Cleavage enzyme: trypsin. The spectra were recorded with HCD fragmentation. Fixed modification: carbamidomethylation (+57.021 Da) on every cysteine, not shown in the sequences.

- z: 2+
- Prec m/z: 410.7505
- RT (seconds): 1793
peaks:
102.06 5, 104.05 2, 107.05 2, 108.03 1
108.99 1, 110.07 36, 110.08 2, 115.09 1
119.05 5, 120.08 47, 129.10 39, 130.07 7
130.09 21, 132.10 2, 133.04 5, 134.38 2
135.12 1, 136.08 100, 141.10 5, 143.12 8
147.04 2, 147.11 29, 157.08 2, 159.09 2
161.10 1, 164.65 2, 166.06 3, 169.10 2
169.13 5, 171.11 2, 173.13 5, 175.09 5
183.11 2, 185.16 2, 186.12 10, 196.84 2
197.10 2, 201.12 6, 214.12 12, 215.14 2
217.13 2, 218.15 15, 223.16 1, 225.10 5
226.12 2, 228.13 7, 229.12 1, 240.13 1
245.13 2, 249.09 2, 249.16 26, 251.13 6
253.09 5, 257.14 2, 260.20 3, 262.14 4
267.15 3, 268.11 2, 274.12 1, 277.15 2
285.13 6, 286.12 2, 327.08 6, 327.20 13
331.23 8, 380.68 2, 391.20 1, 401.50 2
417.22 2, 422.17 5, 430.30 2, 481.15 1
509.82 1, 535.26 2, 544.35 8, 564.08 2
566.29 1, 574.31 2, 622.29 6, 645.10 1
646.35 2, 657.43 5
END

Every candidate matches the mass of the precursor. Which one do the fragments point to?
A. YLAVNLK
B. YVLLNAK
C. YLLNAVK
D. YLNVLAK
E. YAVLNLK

The answer is D. The b and y ion matches total 5 for A, 3 for B, 4 for C, 8 for D and 3 for E.

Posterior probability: 99%
Assignments: 147.11 [y1+]; 218.15 [y2+]; 331.23 [y3+]; 430.30 [y4+]; 544.35 [y5+]; 657.43 [y6+]; 277.15 [b2+]; 391.20 [b3+]; 129.10 [y1-H2O+]; 130.09 [y1-NH3+]; 201.12 [y2-NH3+]; 249.16 [a2+]; 327.20 [int(LNV)]; 136.08 [Imm-Y]